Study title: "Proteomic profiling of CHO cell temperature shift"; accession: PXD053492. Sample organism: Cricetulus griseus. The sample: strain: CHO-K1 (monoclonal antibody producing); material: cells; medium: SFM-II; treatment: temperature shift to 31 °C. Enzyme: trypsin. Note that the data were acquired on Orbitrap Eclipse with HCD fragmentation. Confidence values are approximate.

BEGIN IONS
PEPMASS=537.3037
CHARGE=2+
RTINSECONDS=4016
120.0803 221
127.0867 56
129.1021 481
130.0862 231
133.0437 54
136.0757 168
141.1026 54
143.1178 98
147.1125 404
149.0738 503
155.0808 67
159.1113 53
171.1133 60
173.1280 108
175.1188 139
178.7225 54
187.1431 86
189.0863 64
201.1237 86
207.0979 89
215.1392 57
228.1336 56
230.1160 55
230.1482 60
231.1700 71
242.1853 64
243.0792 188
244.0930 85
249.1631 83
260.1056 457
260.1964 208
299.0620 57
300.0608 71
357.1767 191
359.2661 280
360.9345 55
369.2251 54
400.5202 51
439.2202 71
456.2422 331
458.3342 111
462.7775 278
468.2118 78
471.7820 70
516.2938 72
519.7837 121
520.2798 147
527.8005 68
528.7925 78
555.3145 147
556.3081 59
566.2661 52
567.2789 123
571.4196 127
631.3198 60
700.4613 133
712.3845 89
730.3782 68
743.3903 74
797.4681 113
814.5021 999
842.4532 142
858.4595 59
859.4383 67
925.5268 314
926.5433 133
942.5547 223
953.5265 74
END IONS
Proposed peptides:
1) MQNELVVLK (confidence 0.99)
PTMs: none; Formula: C47H84N12O14S; Protein: IKBKB interacting protein (Ikbip, G3I2N0); Protein positions: 334-342; Species: Cricetulus griseus; Measured neutral mass: 1072.593 Da; Order not fixed by the main ion series: none
Matched peaks:
147.1125	y1
260.1964	y2
359.2661	y3
458.3342	y4
571.4196	y5
700.4613	y6
814.5021	y7
942.5547	y8
471.7820	y8 2+
260.1056	b2
129.1021	y1-H2O
130.0862	y1-NH3
242.1853	y2-H2O
797.4681	y7-NH3
925.5268	y8-NH3
462.7775	y8-H2O 2+
243.0792	b2-NH3
528.7925	precursor-NH3 2+
244.0930	internal NE
357.1767	internal NEL
456.2422	internal NELV